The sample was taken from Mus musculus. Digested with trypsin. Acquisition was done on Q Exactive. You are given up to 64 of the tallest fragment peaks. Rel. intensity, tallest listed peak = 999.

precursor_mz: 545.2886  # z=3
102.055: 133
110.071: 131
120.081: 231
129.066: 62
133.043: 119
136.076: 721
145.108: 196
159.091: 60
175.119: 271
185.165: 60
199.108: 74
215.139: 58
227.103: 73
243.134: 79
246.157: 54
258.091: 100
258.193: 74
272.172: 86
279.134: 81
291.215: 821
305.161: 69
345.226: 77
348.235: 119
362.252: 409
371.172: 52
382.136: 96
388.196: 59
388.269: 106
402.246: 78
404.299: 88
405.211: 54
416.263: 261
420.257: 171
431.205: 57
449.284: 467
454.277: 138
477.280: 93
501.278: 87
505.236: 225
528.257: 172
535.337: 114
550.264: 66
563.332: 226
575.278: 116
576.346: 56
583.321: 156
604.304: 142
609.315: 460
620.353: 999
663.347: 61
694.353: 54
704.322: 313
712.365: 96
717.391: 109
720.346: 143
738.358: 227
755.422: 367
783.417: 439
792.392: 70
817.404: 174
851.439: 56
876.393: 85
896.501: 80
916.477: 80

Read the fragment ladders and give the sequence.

The precursor has m/z 545.2886 and charge 3+, which gives a neutral mass of 1632.844 Da.

y ladder, starting at 19.018 for water plus a proton, read from the C-terminus:
y1 291.215: +272.197 = K(+144.10)
y2 362.252: +71.037 = A
y3 449.284: +87.032 = S
y4 609.315: +160.031 = C(+57.02)
y5 738.358: +129.043 = E
y6 851.439: +113.081 = L/I
How far from the last y ion to MH+? 782.41 = residues not identified by this step

b ladder, starting at 1.007 for a proton, read from the N-terminus:
b1 258.193: +257.186 = L/I with the terminal +144.10
b2 345.226: +87.033 = S
b3 416.263: +71.037 = A
b4 563.332: +147.069 = F
b5 620.353: +57.021 = G
b6 783.417: +163.064 = Y
b7 896.501: +113.084 = L/I

Matched to (+144.10)-ISAFGYLEC(+57.02)SAK(+144.10), 1632.843 Da calc. Telling L from I takes more than these masses.

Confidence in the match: near certain, 99%
Fragment ions: [(291.215, "y1"), (362.252, "y2"), (449.284, "y3"), (609.315, "y4"), (305.161, "y4²⁺"), (738.358, "y5"), (851.439, "y6"), (258.193, "b1"), (345.226, "b2"), (416.263, "b3"), (563.332, "b4"), (620.353, "b5"), (783.417, "b6"), (896.501, "b7"), (720.346, "y5-H2O"), (388.269, "a3"), (535.337, "a4"), (755.422, "a6"), (215.139, "internal LE-CO"), (243.134, "internal LE"), (102.055, "immonium E"), (120.081, "immonium F"), (133.043, "immonium C(cam)"), (136.076, "immonium Y"), (145.108, "intact tag")]